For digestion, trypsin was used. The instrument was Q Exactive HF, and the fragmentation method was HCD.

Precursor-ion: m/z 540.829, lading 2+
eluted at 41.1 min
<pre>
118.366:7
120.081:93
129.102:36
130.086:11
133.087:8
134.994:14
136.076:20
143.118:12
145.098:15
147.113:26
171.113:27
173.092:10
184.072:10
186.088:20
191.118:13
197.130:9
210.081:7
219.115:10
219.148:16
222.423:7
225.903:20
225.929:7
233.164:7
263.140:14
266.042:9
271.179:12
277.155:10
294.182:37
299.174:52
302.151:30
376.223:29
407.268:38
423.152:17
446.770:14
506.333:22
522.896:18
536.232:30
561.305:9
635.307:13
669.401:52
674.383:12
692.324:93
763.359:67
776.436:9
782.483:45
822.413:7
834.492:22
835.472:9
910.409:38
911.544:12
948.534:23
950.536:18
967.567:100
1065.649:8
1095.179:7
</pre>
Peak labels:
m/z 147.113: y1 +K
m/z 294.182: y2 +F
m/z 407.268: y3 +L
m/z 506.333: y4 +V
m/z 669.401: y5 +Y
m/z 782.483: y6 +I
m/z 967.567: y8 +GQ
m/z 171.113: b2 +IG
m/z 299.174: b3 +Q
m/z 674.383: b6 +IYV
m/z 129.102: y1-18
m/z 130.086: y1-17
m/z 277.155: y2-17
m/z 950.536: y8-17
m/z 143.118: a2
m/z 271.179: a3
m/z 186.088: int(GQ)
m/z 263.140: int(YV)
m/z 376.223: int(IYV)
m/z 120.081: immonium F
m/z 136.076: immonium Y
Likeliest peptide: IGQIYVLFK (secure, 99%)
Formula: C54H85N11O12; Calculated mass: 1079.6379 Da; Neutral mass: 1079.643 Da; Order not fixed by the main ion series: none